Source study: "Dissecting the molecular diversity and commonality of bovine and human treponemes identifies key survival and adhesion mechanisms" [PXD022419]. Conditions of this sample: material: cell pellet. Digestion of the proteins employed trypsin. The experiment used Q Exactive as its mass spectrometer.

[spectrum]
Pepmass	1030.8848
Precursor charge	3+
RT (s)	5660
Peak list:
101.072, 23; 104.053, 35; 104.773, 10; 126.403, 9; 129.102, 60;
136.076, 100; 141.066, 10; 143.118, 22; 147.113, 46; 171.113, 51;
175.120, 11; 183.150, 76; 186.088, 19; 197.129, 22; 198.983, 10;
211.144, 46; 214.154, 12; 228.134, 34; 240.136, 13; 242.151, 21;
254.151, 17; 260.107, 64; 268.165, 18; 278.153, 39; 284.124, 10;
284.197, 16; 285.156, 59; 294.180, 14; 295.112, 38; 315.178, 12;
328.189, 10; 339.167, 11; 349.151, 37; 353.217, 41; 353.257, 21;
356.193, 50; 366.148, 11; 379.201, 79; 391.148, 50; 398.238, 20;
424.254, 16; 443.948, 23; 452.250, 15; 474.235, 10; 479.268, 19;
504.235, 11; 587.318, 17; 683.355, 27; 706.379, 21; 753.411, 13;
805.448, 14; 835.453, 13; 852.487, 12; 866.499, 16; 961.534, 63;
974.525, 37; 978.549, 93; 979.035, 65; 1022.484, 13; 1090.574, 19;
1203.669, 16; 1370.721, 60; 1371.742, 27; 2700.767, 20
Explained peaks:
  101.072 imm Q
  104.053 imm M
  129.102 y(1)-H2O
  136.076 imm Y
  143.118 a(2)
  147.113 y(1)
  171.113 b(2)
  268.165 int PIG
  278.153 y(2)
  284.197 b(3)
  285.156 int GLN
  328.189 int VDL
  349.151 int NAY
  356.193 int GLNA
  366.148 int AYM
  379.201 y(3)
  391.148 int MMQ
  398.238 b(4)
  452.250 b(5)-NH3
  706.379 y(6)
  805.448 y(7)
  961.534 y(9)
  978.549 y(18)++
  1022.484 b(9)
  1090.574 y(10)
  1203.669 y(11)
Best candidate: LGLNAYMMQLPIGLEDKLEGVVDLVTMK (confidence 0.90)
Modified residues: none
Backbone bonds with an ion: 13 of 27
Measured neutral mass: 3089.633 Da
Stretches of unproven order: L1-G2, A5-Q9, P11-K17, G20-V21, D23-V25